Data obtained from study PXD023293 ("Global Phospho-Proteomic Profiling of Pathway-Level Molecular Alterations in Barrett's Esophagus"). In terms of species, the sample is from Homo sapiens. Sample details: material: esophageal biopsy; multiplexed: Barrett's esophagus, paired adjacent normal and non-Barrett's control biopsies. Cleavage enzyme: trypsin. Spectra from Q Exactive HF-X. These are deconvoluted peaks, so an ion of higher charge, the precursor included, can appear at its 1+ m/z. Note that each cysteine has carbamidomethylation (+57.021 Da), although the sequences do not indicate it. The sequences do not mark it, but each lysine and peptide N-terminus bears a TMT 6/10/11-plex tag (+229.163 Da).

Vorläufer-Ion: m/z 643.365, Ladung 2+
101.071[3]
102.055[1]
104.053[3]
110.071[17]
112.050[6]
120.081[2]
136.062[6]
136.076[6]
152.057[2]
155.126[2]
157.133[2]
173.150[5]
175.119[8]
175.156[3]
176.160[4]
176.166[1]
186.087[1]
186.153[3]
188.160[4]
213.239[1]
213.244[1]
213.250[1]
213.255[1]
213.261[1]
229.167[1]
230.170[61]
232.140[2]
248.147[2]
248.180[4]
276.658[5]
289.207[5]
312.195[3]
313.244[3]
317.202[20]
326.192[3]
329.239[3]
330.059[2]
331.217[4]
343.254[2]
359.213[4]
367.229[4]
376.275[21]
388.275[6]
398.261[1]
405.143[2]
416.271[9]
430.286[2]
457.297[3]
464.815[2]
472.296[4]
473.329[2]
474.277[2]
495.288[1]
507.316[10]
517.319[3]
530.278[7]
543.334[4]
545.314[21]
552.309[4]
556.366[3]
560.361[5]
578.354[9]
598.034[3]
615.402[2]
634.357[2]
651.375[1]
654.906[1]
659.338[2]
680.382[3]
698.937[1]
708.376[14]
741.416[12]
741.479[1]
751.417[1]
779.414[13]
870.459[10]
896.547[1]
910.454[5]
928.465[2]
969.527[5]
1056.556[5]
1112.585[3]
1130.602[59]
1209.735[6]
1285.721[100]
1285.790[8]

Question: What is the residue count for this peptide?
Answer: 7 amino acid residues.

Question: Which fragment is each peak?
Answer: 376.28 is y1 +K | 507.32 is y2 +M | 578.35 is y3 +A | 741.42 is y4 +Y | 870.46 is y5 +E | 969.53 is y6 +V | 317.20 is b1 +S | 416.27 is b2 +V | 545.31 is b3 +E | 708.38 is b4 +Y | 779.41 is b5 +A | 910.45 is b6 +M | 398.26 is b2-H2O | 289.21 is a1 | 388.28 is a2 | 517.32 is a3 | 680.38 is a4 | 751.42 is a5 | 634.36 is precursor-H2O++ | 1285.72 is precursor | 102.06 is Imm-E | 104.05 is Imm-M | 136.08 is Imm-Y | 230.17 is tag ion

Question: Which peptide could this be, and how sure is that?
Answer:
#1 SVEYAMK - confident, 99%